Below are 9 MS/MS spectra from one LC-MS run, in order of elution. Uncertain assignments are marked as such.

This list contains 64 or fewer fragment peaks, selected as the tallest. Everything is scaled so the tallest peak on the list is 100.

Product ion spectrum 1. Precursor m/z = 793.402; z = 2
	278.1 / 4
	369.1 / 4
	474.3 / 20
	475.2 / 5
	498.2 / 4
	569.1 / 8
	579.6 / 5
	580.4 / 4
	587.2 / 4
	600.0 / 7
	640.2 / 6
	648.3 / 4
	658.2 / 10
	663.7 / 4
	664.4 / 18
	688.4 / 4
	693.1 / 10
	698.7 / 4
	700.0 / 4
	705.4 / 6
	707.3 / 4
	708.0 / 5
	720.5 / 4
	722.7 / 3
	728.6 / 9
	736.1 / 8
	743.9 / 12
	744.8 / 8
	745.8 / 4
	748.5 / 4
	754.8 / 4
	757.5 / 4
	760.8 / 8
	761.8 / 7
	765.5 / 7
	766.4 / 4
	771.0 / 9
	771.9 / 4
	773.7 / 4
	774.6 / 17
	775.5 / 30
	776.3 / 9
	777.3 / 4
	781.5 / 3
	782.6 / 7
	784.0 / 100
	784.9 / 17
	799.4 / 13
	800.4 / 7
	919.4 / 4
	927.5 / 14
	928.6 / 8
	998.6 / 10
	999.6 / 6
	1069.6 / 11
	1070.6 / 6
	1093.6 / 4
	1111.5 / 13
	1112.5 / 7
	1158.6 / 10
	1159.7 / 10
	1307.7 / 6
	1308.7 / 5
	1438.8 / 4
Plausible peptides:
  EAGEEAAKPVEPVMK via the M+1 peak (99%)
Formula: C68H113N17O24S
Bonds covered: 9 of 14
Observed mass: 1584.789 Da (M+1 peak)
Marked peaks:
y2	278.1
y4	474.3
y7	799.4
y8	927.5
y9	998.6
y10	1069.6
y12^2	664.4
y13^2	693.1
y14^2	728.6
b6	587.2
b7	658.2
b11	1111.5
b13	1307.7
y7-H2O	781.5
b4-H2O	369.1
b5-H2O	498.2
b6-H2O	569.1
b7-H2O	640.2
b11-H2O	1093.6
parent-H2O^2	784.0
y4 M+1	475.2
y7 M+1	800.4
y8 M+1	928.6
y9 M+1	999.6
y10 M+1	1070.6
b11 M+1	1112.5
b13 M+1	1308.7

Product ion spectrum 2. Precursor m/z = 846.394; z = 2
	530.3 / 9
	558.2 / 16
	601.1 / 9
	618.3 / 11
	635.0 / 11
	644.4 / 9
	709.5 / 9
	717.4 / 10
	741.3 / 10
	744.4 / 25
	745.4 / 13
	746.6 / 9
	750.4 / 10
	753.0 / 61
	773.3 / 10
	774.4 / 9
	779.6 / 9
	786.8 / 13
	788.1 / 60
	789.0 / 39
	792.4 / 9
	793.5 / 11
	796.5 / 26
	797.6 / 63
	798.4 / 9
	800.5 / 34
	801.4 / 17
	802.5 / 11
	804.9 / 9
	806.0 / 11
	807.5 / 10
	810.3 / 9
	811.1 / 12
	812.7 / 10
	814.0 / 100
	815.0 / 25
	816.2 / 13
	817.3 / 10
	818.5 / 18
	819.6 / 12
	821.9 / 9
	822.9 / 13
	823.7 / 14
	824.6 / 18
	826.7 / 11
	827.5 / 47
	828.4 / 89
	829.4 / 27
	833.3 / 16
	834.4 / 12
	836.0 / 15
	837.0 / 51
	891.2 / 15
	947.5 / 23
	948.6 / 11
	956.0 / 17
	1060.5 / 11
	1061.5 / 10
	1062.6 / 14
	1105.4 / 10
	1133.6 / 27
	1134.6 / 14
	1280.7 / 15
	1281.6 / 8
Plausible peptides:
  ADSHFADM[Oxidation]PSLQVEK via the M+1 peak (99%)
Formula: C72H111N19O26S
Bonds covered: 7 of 14
Observed mass: 1690.773 Da (M+1 peak)
Marked peaks:
y7	800.5
y8	947.5
y9	1062.6
y10	1133.6
y11	1280.7
y12^2	709.5
y13^2	753.0
b5	558.2
b7	744.4
a5	530.3
parent-H2O^2	837.0
b7 M+1	745.4
y7 M+1	801.4
y8 M+1	948.6
y10 M+1	1134.6
y11 M+1	1281.6

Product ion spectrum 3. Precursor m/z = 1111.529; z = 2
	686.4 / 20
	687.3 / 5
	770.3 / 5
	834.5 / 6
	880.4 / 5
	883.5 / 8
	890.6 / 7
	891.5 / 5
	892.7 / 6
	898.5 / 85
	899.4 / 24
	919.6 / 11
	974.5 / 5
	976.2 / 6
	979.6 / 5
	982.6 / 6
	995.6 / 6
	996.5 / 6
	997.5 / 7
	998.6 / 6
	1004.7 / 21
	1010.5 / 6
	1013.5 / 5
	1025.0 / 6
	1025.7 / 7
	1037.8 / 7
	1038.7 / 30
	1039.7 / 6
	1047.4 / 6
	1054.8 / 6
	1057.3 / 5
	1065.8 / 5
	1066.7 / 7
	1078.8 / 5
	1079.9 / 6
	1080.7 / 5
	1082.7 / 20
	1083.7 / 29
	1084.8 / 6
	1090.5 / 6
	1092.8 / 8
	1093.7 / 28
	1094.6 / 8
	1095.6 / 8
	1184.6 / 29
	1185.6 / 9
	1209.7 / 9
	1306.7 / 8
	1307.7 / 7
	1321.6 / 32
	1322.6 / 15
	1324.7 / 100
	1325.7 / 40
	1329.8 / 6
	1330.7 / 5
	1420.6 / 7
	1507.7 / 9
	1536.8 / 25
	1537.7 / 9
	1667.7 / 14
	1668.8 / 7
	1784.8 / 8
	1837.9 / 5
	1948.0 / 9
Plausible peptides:
  ITGIGIC[Carbamidomethyl]SVHGNDPDTFYQK (99%)
Formula: C97H148N26O32S
Bonds covered: 14 of 19
Observed mass: 2221.043 Da
Marked peaks:
y5	686.4
y7	898.5
y8	1013.5
y10	1184.6
y11	1321.6
y12	1420.6
y13	1507.7
y14	1667.7
y14^2	834.5
y16	1837.9
y16^2	919.6
y17^2	976.2
y18^2	1004.7
b11	1095.6
b12	1209.7
b13	1324.7
b15	1536.8
b17	1784.8
b18	1948.0
y7-H2O	880.4
b9-H2O	883.5
b13-H2O	1306.7
b10 or b19^2	1038.7
y7 M+1	899.4
y10 M+1	1185.6
y11 M+1	1322.6
b13 M+1	1325.7
b15 M+1	1537.7
y14 M+1	1668.8

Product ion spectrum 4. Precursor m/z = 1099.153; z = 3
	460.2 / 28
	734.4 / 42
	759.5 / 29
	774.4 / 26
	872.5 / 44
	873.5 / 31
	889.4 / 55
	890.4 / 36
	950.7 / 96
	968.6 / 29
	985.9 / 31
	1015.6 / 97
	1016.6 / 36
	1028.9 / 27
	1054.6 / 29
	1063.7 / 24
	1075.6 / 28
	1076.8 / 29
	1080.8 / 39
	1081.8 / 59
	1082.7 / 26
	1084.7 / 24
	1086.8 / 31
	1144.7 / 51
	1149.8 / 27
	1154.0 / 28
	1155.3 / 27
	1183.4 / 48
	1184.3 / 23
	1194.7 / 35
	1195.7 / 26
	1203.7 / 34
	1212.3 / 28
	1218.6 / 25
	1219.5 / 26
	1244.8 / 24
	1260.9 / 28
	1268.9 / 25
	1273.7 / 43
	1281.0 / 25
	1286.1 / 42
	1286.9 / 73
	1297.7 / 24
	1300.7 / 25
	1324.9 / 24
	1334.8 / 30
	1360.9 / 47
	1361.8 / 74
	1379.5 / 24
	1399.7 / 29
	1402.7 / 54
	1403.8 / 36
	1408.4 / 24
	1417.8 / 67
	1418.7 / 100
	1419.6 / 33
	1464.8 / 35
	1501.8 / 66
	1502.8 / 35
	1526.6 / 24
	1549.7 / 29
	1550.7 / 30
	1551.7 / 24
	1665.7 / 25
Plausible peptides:
  GFTGDDDGKEYVLEIEFC[Carbamidomethyl]ETVDAENPESK via the M+2 peak (85%)
Formula: C141H209N33O56S
Bonds covered: 7 of 28
Observed mass: 3294.437 Da (M+2 peak)
Marked peaks:
y4	460.2
y7	774.4
y8	889.4
y11	1218.6
b14	1526.6
b20^2	1154.0
b22^2	1260.9
b24^2	1360.9
b25^2	1417.8
y24-H2O^2	1399.7
b13-H2O	1379.5
b20-H2O^2	1144.7
y8 M+1	890.4

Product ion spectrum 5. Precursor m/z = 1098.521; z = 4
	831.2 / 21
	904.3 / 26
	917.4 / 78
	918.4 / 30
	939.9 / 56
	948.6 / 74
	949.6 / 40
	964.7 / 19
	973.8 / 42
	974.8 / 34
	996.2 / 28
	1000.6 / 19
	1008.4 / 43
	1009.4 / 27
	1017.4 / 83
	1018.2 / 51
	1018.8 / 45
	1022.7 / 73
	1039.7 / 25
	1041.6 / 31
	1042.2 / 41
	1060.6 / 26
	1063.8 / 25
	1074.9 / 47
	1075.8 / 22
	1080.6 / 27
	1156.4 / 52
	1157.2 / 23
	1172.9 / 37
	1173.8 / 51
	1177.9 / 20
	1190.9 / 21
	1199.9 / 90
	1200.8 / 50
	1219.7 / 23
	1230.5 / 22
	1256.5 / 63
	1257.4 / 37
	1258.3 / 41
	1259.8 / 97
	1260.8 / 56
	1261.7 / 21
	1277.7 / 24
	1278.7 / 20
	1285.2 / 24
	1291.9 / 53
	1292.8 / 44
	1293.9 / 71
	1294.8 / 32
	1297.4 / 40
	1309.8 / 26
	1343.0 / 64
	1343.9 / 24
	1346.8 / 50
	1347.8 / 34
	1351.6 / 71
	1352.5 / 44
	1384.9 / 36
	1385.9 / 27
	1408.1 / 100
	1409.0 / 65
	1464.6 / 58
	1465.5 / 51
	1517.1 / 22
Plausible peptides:
  LIHHSDEEVLTDAC[Carbamidomethyl]WALSYLSDGDN[Deamidated]DRIDKVIESGVC[Carbamidomethyl]R via the M+2 peak (50%)
  LIHHSDEEVLTDAC[Carbamidomethyl]WALSYLSDGDNDRIDKVIESGVC[Carbamidomethyl]R via the M+3 peak (40%)
A deamidated peptide is hard to tell from a heavier isotope of the unmodified one.
Observed mass: 4390.055 Da (M+2 peak)
Marked peaks (best match):
y19^2	1074.9
b9	1060.6
b17^2	996.2
b18^2	1039.7
b20^2	1177.9
b15^2 or b24-H2O^3	904.3

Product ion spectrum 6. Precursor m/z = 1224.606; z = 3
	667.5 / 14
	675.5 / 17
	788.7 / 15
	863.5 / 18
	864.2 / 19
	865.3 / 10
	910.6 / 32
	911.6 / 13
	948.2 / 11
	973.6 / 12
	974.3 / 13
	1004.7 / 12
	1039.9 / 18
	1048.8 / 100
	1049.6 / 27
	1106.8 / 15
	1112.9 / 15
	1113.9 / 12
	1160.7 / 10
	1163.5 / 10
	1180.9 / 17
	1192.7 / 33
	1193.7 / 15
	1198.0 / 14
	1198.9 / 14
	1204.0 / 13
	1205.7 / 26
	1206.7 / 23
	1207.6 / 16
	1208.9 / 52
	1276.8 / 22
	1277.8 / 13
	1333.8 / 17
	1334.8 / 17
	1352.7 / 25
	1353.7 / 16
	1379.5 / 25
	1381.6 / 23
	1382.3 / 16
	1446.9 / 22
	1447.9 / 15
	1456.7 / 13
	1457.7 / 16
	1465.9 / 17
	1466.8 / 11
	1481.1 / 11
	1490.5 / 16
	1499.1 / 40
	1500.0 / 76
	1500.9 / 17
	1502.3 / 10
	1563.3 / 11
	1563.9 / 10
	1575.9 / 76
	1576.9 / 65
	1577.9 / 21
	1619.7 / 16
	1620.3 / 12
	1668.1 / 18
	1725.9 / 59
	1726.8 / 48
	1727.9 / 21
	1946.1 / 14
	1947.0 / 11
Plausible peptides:
  RFGPYFAAPVVAGLEPDGTPYLC[Carbamidomethyl]GMDTIGAIESAK via the M+1 peak (90%)
Formula: C166H252N40O50S2
Bonds covered: 14 of 34
Observed mass: 3670.796 Da (M+1 peak)
Marked peaks:
y7	675.5
y10	1004.7
y12	1192.7
y13	1352.7
y14	1465.9
y16	1725.9
y16^2	863.5
y20^2	1048.8
y23^2	1198.0
y27^2	1381.6
b8	910.6
b10	1106.8
b11	1205.7
b12	1276.8
b13	1333.8
b13^2	667.5
b14	1446.9
b15	1575.9
b19	1946.1
b19^2	973.6
b28^2	1499.1
b31^2	1619.7
b15^2 or y8	788.7
b8 M+1	911.6
y12 M+1	1193.7
b11 M+1	1206.7
b12 M+1	1277.8
b13 M+1	1334.8
y13 M+1	1353.7
b14 M+1	1447.9
y14 M+1	1466.8
b15 M+1	1576.9
y16 M+1	1726.8
b19 M+1	1947.0

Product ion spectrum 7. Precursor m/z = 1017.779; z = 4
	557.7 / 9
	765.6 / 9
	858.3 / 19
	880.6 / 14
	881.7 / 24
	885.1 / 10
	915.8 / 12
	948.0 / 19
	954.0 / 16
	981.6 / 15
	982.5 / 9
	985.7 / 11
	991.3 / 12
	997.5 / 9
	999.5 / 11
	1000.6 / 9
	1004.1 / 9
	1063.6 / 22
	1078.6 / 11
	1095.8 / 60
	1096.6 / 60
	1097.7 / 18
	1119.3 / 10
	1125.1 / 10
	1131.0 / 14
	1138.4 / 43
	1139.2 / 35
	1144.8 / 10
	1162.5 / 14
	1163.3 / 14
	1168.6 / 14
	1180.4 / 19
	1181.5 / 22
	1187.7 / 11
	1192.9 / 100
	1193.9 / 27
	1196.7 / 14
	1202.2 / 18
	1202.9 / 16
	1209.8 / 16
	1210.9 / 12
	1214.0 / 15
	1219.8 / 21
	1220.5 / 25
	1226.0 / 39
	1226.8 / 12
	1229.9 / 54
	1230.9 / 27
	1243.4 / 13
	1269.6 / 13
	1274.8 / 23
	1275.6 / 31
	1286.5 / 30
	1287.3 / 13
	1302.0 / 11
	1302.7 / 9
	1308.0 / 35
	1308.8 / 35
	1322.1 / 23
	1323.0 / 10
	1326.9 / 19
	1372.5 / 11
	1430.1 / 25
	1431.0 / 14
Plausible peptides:
  AAGLDAVDTVSVVKNFAGEDRATAVLATDIDTDSLTAFVK via the M+1 peak (90%)
  AAGLDAVDTVSVVKN[Deamidated]FAGEDRATAVLATDIDTDSLTAFVK (5%)
A deamidated peptide is hard to tell from a heavier isotope of the unmodified one.
Formula: C177H288N46O63
Bonds covered: 12 of 39
Observed mass: 4067.087 Da (M+1 peak)
Marked peaks (best match):
y7	765.6
y8	880.6
y9	981.6
y10	1096.6
y11	1209.8
b23^2	1144.8
b25^2	1229.9
b26^2	1286.5
b27^2	1322.1
b28^2	1372.5
b37^3	1226.0
b39^3	1308.0
b14 or y39-H2O^3	1326.9
y9 M+1	982.5
y10 M+1	1097.7
y11 M+1	1210.9

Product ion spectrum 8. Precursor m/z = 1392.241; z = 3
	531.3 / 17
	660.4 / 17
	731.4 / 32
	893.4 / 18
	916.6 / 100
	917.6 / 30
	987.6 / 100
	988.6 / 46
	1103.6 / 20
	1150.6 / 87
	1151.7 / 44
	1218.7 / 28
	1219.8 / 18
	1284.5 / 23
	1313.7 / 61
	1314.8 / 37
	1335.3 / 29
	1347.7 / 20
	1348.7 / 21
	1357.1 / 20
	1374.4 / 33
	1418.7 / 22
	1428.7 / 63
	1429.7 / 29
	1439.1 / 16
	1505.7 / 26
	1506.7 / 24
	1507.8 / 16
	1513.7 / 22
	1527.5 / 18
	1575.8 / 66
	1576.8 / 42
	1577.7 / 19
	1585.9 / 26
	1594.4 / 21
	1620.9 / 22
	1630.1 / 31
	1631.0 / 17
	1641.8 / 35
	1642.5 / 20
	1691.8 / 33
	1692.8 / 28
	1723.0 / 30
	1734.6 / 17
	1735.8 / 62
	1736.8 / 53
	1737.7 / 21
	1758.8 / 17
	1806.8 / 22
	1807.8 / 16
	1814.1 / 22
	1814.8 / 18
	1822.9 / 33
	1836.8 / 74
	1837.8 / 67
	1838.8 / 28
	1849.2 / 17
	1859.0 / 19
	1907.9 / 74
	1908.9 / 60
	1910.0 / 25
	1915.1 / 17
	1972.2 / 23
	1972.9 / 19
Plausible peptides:
  AETMDC[Carbamidomethyl]GKPIDEASWDMDDVATC[Carbamidomethyl]FDYYAGQAEALDGR via the M+1 peak (65%)
Observed mass: 4173.701 Da (M+1 peak)
Marked peaks:
y5	531.3
y6	660.4
y7	731.4
y9	916.6
y10	987.6
y11	1150.6
y12	1313.7
y13	1428.7
y14	1575.8
y15	1735.8
y16	1836.8
y17	1907.9
y23^2	1335.3
y32^2	1814.1
b8	893.4
b10	1103.6
b11	1218.7
b12	1347.7
b13	1418.7
b14	1505.7
b15	1691.8
b16	1806.8
b27^2	1594.4
b28^2	1630.1
b35^2	1972.2
b28-H2O^2	1620.9
y9 M+1	917.6
y10 M+1	988.6
y11 M+1	1151.7
b11 M+1	1219.8
y12 M+1	1314.8
b12 M+1	1348.7
y13 M+1	1429.7
b14 M+1	1506.7
y14 M+1	1576.8
b15 M+1	1692.8
y15 M+1	1736.8
b16 M+1	1807.8
y16 M+1	1837.8
y17 M+1	1908.9

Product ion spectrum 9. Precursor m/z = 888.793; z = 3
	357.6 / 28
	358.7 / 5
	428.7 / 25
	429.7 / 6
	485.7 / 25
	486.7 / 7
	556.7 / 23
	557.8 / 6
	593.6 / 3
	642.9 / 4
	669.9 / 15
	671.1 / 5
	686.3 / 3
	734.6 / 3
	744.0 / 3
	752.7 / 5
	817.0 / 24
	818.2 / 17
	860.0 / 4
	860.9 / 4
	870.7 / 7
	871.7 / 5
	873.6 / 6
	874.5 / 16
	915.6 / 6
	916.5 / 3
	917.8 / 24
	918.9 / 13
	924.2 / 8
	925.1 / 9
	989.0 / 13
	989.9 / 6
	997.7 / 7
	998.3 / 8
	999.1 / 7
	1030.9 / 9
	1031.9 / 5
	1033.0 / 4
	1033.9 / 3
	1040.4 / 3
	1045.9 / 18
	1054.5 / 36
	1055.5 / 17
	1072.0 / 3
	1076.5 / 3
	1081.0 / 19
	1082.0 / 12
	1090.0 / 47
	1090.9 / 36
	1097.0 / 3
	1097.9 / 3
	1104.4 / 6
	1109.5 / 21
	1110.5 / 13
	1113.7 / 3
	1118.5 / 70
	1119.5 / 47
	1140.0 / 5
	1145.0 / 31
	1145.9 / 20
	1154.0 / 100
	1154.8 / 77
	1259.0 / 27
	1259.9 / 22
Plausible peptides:
  DC[Carbamidomethyl]LHLLGPYDVSDFLTFLAGAPLK via the M+2 peak (85%)
Formula: C124H188N28O35S
Bonds covered: 11 of 23
Observed mass: 2663.357 Da (M+2 peak)
Marked peaks:
y3	357.6
y4	428.7
y5	485.7
y6	556.7
y7	669.9
y9	917.8
y10	1030.9
b6	752.7
b12^2	686.3
b16^2	924.2
b19^2	1090.0
b20^2	1118.5
b21^2	1154.0
b23^2	1259.0
b17-H2O^2	989.0
b19-H2O^2	1081.0
b20-H2O^2	1109.5
b21-H2O^2	1145.0
y3 M+1	358.7
y4 M+1	429.7
y5 M+1	486.7
y6 M+1	557.8
y9 M+1	918.9
y10 M+1	1031.9

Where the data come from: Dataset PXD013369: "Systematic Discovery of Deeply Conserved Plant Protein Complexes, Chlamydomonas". The sample originates from Chlamydomonas reinhardtii. The sample: run type: fraction series; material: whole cells; fraction: 50. The protease here was trypsin. Acquired with CID fragmentation. Low-resolution MS/MS; allow 0.5 m/z on fragment masses.